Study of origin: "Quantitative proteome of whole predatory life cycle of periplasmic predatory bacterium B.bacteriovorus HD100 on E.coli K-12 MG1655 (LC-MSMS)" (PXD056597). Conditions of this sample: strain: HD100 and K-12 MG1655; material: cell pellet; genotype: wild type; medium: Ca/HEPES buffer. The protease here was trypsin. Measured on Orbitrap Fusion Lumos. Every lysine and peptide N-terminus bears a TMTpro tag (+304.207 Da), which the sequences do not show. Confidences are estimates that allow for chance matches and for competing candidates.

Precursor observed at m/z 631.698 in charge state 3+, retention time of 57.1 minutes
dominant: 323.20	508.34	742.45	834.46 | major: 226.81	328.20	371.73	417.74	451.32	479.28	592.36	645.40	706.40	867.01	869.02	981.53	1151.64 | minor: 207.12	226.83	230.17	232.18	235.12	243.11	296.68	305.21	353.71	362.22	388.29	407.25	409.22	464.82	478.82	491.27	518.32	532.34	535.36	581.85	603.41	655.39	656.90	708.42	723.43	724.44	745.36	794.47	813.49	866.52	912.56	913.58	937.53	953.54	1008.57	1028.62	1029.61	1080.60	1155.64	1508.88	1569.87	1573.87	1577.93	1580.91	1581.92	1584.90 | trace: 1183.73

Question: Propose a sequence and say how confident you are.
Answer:
#1 SSLNQFVAPHGK (confidence 99%)

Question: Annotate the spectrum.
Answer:
207.12 internal-PH-CO
235.12 internal-PH
243.11 internal-NQ
305.21 intact tag
323.20 y3++
371.73 y4++
407.25 y5++
451.32 y1
479.28 b2
508.34 y2
592.36 b3
645.40 y3
706.40 b4
724.44 y4-H2O
742.45 y4
813.49 y5
834.46 b5
912.56 y6
953.54 a6
981.53 b6
1080.60 b7
1151.64 b8

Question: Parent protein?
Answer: Hydantoin utilization protein (hyuA, Q6MP10), residues 41 to 52.

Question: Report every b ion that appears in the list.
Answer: b2, b3, b4, b5, b6, b7 and b8.

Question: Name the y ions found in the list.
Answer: y1, y2, y3, y4, y5 and y6.

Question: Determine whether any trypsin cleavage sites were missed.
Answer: None were missed.